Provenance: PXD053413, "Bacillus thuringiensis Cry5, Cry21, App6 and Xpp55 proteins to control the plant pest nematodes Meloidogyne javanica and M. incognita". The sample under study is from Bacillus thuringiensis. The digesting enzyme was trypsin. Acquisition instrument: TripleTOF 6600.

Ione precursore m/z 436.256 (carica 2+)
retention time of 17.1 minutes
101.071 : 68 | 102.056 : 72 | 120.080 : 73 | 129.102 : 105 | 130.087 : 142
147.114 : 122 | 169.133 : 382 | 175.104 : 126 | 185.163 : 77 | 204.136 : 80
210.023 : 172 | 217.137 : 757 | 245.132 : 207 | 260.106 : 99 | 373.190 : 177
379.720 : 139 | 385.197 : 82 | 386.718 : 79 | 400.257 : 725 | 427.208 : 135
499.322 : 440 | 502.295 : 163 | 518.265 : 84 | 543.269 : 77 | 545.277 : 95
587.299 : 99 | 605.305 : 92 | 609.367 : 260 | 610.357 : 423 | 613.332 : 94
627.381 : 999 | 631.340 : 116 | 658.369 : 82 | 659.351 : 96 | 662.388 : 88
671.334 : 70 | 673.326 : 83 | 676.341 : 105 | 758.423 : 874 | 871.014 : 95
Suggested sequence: IMQVPVGK, probability 99%
Modifications: none
Chemical formula: C39H70N10O10S
Bonds covered: 6 of 7
Protein: ATP synthase subunit alpha (atpA, Q6HAX7)
Measured neutral mass: 870.497 Da
Order not shown by the fragments: P5-V6
Labelled peaks:
101.071,imm. Q
129.102,y1-18
130.087,y1-17
147.114,y1
204.136,y2
217.137,a2
245.132,b2
260.106,MQ internal
373.190,b3
379.720,y7^2
400.257,y4
499.322,y5
610.357,y6-17
627.381,y6
758.423,y7